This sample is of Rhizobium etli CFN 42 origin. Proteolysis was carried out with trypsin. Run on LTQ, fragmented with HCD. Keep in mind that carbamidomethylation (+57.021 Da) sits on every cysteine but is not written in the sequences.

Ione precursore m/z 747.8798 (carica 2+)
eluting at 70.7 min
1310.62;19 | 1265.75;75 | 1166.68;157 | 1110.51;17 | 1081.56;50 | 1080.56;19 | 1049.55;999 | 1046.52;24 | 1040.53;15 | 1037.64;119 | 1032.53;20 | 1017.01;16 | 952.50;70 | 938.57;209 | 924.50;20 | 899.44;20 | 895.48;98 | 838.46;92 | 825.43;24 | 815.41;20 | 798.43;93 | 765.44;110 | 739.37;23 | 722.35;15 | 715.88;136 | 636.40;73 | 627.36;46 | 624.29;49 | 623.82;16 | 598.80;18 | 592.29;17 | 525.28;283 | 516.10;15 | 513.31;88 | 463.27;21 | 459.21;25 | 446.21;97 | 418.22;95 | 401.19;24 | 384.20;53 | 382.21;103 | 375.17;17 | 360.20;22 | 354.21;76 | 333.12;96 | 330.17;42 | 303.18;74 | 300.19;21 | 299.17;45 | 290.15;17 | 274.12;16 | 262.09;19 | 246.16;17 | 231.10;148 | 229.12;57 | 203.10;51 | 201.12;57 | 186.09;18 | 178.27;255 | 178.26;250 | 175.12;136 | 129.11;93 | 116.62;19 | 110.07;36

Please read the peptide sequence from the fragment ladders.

In neutral form, the 2+ precursor at m/z 747.8798 has a mass of 1493.745 Da.

Starting from water plus a proton (19.018), the y series reads from the C-terminus:
y1 175.12: +156.10 = R
y2 246.16: +71.04 = A
y3 303.18: +57.02 = G
y5 513.31: +210.13 = maybe L/I + P; order not shown
y6 627.36: +114.05 = N
y8 838.46: +211.10 = maybe N + P; order not shown
y9 895.48: +57.02 = G
y10 952.50: +57.02 = G
y11 1049.55: +97.05 = P
y 1310.62: +261.07 = maybe C(+57.02) + T, or M(+15.99) + N; order not shown
The last y ion falls 184.13 short of MH+, which corresponds to maybe A + L/I; order not shown

Reading from the N-terminal end, the b series starts at a proton (1.007):
b 299.17: +298.16 = a stretch that the mass alone does not identify
b 446.21: +147.04 = M(+15.99)

The complement of y 1310.62 lies 114.03 from b 299.17: tentatively N, or G + G

Together the steps give <gap 184.13><gap 114.03>M(+15.99)PGG<gap 211.10>N<gap 210.13>GAR, with each open stretch written as its mass.

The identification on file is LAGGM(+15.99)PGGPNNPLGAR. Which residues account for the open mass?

LA accounts for the 184.13 gap (calc. 184.121).
GG accounts for the 114.03 gap (calc. 114.043).
PN accounts for the 211.10 gap (calc. 211.096).
PL accounts for the 210.13 gap (calc. 210.137).
The whole peptide comes to 1493.741 Da, against 1493.745 measured.

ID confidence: 0.99
What each peak is:
1049.55 → y11+
525.28 → y11++
175.12 → y1+
715.88 → prec-CH4SO++
382.21 → b5-CH4SO+
895.48 → y9+
446.21 → b5+
333.12 → int(AGGM(+15.99))
418.22 → a5+
838.46 → y8+
513.31 → y5+
303.18 → y3+
952.50 → y10+
627.36 → y6+
299.17 → b4+
739.37 → prec-NH3++
1032.53 → y11-NH3+
262.09 → int(GGM(+15.99))
1310.62 → y14+
186.09 → int(AGG)
598.80 → y12++
246.16 → y2+